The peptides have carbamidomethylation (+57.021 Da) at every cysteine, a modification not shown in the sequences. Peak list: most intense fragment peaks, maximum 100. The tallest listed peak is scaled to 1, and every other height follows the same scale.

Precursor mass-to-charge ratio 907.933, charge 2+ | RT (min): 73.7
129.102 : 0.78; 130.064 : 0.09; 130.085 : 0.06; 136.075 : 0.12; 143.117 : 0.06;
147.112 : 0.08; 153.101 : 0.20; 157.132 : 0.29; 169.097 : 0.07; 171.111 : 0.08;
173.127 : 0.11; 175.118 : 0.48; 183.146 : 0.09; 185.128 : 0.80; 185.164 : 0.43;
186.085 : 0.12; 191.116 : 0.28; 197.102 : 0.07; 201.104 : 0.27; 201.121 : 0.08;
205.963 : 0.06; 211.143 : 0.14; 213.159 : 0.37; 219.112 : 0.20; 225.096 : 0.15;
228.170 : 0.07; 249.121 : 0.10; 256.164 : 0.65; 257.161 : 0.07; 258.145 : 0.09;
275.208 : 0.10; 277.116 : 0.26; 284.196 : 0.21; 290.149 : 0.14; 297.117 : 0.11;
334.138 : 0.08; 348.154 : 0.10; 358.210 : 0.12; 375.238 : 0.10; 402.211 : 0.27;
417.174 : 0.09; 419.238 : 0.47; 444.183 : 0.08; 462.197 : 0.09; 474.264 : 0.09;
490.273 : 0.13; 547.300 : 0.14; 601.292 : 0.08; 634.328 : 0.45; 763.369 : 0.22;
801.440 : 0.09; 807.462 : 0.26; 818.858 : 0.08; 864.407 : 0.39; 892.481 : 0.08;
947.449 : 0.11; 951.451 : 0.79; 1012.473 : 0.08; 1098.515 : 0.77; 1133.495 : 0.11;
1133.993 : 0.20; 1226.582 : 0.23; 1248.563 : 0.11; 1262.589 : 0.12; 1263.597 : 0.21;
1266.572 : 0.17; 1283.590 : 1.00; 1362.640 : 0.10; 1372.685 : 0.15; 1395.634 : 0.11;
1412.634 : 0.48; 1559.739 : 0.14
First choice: LAAFEGQFSTESGAPFR
ID confidence: secure, 99%
Modified residues: none | Monoisotopic mass: 1813.8635 Da | Cleavages seen: 13 of 16 | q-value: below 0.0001 | Source protein: Cytochrome bd oxidase, subunit I (NITMOv2_2988, A0A0K2GEL5) | Order taken from the database: L1-A2, F8-S9, P15-F16
Annotation: 175.12 y1 | 419.24 y3 | 490.27 y4 | 547.30 y5 | 634.33 y6 | 763.37 y7 | 864.41 y8 | 1098.52 y10 | 1226.58 y11 | 1283.59 y12 | 1412.63 y13 | 185.13 b2 | 256.16 b3 | 951.45 b9 | 402.21 y3-NH3 | 1266.57 y12-NH3 | 157.13 a2 | 228.17 a3 | 169.10 internal-AP | 186.09 internal-GQ | 191.12 internal-AF-CO | 219.11 internal-AF | 249.12 internal-FE-CO | 277.12 internal-FE | 290.15 internal-AAF | 334.14 internal-FEG | 348.15 internal-AFE | 462.20 internal-FEGQ

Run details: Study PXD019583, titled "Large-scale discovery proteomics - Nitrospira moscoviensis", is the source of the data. This one is from Nitrospira moscoviensis. The sample: run type: fraction series; strain: M-1; genome: NZ_CP011801.1; material: cells; medium: NOB mineral salts medium with nitrite; setting: membrane bioreactor, steady state; extract: soluble protein fraction, high pH reversed-phase fractionated; fraction: high pH fraction 6. The proteins had been digested by trypsin. Instrument | Q Exactive.